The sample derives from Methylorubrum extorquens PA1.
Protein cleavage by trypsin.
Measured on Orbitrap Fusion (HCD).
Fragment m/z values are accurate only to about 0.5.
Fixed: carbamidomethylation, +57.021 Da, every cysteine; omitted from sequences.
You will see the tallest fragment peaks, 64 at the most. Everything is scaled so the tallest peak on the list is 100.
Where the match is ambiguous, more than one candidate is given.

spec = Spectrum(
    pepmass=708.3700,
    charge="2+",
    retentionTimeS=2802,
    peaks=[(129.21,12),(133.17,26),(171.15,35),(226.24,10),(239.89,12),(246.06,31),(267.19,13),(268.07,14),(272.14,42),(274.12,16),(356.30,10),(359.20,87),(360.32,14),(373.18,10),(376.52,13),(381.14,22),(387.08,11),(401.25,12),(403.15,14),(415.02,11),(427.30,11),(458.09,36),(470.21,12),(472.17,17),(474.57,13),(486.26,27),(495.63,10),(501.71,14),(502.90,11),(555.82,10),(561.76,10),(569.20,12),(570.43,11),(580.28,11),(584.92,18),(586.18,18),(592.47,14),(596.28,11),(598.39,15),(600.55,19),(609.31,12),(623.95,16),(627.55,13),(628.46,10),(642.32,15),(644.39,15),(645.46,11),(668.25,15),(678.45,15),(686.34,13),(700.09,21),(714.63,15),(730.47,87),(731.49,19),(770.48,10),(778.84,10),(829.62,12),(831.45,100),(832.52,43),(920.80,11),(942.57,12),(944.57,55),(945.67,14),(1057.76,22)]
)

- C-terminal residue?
  Arginine, i.e. R.

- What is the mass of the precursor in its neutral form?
  1414.725 Da, from (m/z − 1.00728) × 2.

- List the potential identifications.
  #1 VVCLLTGSQGEPR (99%)

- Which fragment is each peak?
  y(2) = 272.14, y(3) = 401.25, y(4) = 458.09, y(5) = 586.18, y(7) = 730.47, y(8) = 831.45, y(9) = 944.57, y(10) = 1057.76, y(11)²⁺ = 609.31, b(3) = 359.20, b(4) = 472.17, b(6) = 686.34, y(5)-NH3 = 569.20, a(2) = 171.15, b(3) M+1 = 360.32, y(7) M+1 = 731.49, y(8) M+1 = 832.52, y(9) M+1 = 945.67

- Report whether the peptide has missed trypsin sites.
  There are none.

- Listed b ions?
  b3, b4 and b6.